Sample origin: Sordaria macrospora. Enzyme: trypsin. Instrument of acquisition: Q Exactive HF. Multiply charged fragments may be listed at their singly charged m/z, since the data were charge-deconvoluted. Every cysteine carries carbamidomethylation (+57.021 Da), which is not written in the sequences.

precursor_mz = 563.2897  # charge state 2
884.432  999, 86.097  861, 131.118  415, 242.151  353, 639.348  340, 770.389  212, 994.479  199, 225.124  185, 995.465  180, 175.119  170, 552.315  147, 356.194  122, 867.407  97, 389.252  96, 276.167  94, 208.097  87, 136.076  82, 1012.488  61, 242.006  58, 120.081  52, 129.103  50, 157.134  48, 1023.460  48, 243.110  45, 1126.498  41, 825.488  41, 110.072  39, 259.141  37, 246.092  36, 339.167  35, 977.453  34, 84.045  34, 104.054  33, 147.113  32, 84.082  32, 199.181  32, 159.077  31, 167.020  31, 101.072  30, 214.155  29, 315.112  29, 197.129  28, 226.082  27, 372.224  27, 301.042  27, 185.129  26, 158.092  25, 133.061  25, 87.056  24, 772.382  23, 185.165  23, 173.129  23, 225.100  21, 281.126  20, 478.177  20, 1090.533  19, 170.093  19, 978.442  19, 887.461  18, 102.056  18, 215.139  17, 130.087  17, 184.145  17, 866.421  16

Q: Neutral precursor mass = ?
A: Evaluating 2 × (m/z − 1.00728) gives 1124.565 Da.

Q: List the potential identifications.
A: LQNMSYLTR - very high

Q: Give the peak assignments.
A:
  175.119 y1
  276.167 y2
  389.252 y3
  552.315 y4
  639.348 y5
  770.389 y6
  884.432 y7
  1012.488 y8
  242.151 b2
  356.194 b3
  158.092 y1-NH3
  259.141 y2-NH3
  372.224 y3-NH3
  866.421 y7-H2O
  867.407 y7-NH3
  994.479 y8-H2O
  995.465 y8-NH3
  225.124 b2-NH3
  339.167 b3-NH3
  214.155 a2
  197.129 internal-LT-H2O
  215.139 internal-LT
  243.110 internal-QN
  246.092 internal-NM
  84.045 imm Q-NH3
  86.097 imm L/I
  87.056 imm N
  101.072 imm Q
  104.054 imm M
  136.076 imm Y

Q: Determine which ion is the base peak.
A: m/z 884.432 is due to y7, that is, the last 7 residues (NMSYLTR), charge 1+.

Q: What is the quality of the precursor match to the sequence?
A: The m/z should be 563.2897 in theory, so the error is 0.0 ppm.

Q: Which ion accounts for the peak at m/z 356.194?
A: The ion b3 gives the peak at m/z 356.194; it corresponds to the first 3 residues (LQN), charge 1+.